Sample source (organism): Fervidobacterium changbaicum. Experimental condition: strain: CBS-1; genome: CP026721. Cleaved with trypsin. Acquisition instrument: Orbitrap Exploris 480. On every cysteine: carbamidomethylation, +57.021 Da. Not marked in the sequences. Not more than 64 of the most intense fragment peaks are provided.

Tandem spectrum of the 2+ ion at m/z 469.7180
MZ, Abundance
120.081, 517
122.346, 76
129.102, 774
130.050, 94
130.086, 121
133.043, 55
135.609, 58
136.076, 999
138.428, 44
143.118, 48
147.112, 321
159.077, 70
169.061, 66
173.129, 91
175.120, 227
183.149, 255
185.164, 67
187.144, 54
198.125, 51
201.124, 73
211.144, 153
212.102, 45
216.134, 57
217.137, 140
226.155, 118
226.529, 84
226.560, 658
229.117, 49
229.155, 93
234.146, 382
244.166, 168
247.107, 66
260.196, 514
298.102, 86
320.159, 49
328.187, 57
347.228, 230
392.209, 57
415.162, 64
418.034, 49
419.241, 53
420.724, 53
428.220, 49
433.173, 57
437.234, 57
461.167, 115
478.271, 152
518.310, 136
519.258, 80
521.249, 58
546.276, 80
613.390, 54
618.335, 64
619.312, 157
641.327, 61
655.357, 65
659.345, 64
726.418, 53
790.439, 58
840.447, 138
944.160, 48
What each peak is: 136.076 imm Y | 129.102 y1-H2O | 234.146 y2 | 147.112 y1 | 347.228 y3 | 478.271 y4 | 130.086 y1-NH3 | 461.167 b4 | 298.102 b3 | 169.061 b2 | 641.327 y5 | 216.134 y2-H2O | 433.173 a4
Candidates:
#1 [Gln->pyro-Glu]-QGEYMISK, 99%
PTMs: cyclisation to pyroglutamate on the N-terminus
Chemical formula: C41H63N9O14S
Monoisotopic mass: 937.4215 Da
Error: -0.1 ppm
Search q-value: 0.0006
From protein: M42 family peptidase (CBS1_07220, A0AAE5XCM4)
Location: 158-165
Taxon: Fervidobacterium changbaicum